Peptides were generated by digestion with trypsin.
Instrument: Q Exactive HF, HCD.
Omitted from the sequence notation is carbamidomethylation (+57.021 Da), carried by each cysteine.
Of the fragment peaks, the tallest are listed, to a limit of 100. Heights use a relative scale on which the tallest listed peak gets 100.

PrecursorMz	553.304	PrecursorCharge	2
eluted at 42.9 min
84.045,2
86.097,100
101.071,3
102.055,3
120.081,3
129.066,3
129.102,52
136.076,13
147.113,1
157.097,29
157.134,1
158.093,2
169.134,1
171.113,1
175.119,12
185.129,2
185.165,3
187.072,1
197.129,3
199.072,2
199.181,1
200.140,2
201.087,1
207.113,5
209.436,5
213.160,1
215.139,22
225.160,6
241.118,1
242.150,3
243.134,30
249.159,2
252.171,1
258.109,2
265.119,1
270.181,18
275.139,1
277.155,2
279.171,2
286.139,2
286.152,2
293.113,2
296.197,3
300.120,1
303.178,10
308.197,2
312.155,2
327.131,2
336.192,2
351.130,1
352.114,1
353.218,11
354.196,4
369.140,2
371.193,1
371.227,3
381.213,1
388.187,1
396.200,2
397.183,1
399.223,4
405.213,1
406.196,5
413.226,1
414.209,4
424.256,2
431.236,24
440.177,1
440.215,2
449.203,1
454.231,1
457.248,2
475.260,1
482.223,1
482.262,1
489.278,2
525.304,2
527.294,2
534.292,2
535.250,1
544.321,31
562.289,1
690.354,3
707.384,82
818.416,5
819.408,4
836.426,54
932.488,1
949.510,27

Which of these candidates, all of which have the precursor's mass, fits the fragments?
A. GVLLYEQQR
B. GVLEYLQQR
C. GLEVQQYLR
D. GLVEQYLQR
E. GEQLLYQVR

Final answer: B, GVLEYLQQR.

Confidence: firm, 99%
Ions assigned:
84.045	imm(E-H2O)
86.097	imm(L/I)
101.071	imm(Q)
102.055	imm(E)
129.102	a2
136.076	imm(Y)
157.097	b2
158.093	y1-NH3
175.119	y1
185.165	int(VL-CO)
213.160	int(VL)
215.139	int(LE-CO)
242.150	int(LQ)
243.134	int(LE)
249.159	int(YL-CO)
252.171	b3-H2O
265.119	int(EY-CO)
270.181	b3
277.155	int(YL)
286.152	y2-NH3
293.113	int(EY)
303.178	y2
354.196	y5 2+
371.227	a4
381.213	b4-H2O
388.187	int(LEY-H2O)
399.223	b4
405.213	int(YLQ)
406.196	int(LEY)
413.226	y3-H2O
414.209	y3-NH3
431.236	y3
475.260	y7 2+
527.294	y4-NH3
534.292	a5
544.321	y4
562.289	b5
690.354	y5-NH3
707.384	y5
818.416	y6-H2O
819.408	y6-NH3
836.426	y6
932.488	y7-NH3
949.510	y7